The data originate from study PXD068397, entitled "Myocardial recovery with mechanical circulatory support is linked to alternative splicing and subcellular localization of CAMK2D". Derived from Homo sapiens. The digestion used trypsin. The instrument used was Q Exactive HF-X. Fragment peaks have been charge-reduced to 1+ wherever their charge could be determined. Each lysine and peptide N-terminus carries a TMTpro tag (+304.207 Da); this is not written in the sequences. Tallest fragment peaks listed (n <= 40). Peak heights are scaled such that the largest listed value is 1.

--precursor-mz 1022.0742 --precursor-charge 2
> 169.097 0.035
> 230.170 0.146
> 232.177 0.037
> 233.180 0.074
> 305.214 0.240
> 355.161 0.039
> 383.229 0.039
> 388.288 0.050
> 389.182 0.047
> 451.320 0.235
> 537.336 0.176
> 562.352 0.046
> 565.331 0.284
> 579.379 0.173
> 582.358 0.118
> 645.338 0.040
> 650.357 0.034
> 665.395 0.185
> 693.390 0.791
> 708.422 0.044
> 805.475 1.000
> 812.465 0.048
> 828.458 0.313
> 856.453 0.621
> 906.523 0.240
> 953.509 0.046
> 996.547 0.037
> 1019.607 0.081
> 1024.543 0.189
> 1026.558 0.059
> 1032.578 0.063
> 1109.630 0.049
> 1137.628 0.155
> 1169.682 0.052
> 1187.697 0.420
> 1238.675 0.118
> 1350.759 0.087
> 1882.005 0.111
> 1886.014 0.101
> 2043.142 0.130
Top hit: PYQYPALTPEQK 99%
Theoretical neutral mass: 2042.1334 Da
Cleavages seen: 10 of 11
Measured neutral mass: 2042.134 Da
Explained peaks:
169.097  internal PA
305.214  tag ion
355.161  internal PEQ
383.229  internal PALT
389.182  internal QYP
451.320  y1
537.336  a2
562.352  y2-NH3
565.331  b2
579.379  y2
665.395  a3
693.390  b3
708.422  y3
805.475  y4
828.458  a4
856.453  b4
906.523  y5
953.509  b5
996.547  a6
1019.607  y6
1024.543  b6
1109.630  a7
1137.628  b7
1169.682  y8-H2O
1187.697  y8
1238.675  b8
1350.759  y9
2043.142  precursor